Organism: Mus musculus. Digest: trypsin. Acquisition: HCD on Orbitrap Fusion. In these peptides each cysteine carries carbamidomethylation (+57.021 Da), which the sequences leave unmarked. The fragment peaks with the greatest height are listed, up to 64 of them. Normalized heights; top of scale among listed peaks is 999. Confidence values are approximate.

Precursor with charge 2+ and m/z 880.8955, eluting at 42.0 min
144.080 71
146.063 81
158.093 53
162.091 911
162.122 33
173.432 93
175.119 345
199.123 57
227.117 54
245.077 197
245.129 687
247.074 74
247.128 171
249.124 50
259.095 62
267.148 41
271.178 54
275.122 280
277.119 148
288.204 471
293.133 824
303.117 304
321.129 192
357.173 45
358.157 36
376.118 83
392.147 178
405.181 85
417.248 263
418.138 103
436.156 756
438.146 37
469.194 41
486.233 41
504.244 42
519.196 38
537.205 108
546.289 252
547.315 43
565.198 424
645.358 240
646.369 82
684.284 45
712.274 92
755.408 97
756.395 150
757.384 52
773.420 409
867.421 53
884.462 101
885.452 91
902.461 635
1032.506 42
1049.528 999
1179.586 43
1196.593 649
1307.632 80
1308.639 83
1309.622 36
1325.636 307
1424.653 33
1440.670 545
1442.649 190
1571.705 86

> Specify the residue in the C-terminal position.
Arginine (R).

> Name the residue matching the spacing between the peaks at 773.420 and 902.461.
The gap comes to 129.041. The residue that fits is glutamate (E), residue mass 129.043.

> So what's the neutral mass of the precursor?
The neutral mass is 1759.776 Da, from (m/z − 1.00728) × 2.

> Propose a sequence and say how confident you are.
{"(+42.01)-FMDEFFEQVEEIR": 0.90}

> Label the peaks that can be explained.
1049.528 is y8+ | 162.091 is a1+ | 293.133 is a2+ | 436.156 is b3+ | 1196.593 is y9+ | 902.461 is y7+ | 1440.670 is y11+ | 288.204 is y2+ | 565.198 is b4+ | 773.420 is y6+ | 175.119 is y1+ | 1325.636 is y10+ | 303.117 is b2-H2O+ | 417.248 is y3+ | 546.289 is y4+ | 645.358 is y5+ | 245.077 is DE internal | 321.129 is b2+ | 392.147 is DEF internal | 756.395 is y6-NH3+ | 277.119 is EF internal | 537.205 is a4+ | 418.138 is b3-H2O+ | 884.462 is y7-H2O+ | 755.408 is y6-H2O+ | 712.274 is b5+ | 1571.705 is y12+ | 405.181 is FEQ internal | 376.118 is MDE internal | 1308.639 is y10-H2O+ M+1 | 1307.632 is y10-H2O+ | 247.074 is MD internal | 259.095 is EE internal | 271.178 is y2-NH3+ | 158.093 is y1-NH3+ | 249.124 is EF-CO internal | 1179.586 is y9-NH3+ | 504.244 is FEQV internal | 1032.506 is y8-NH3+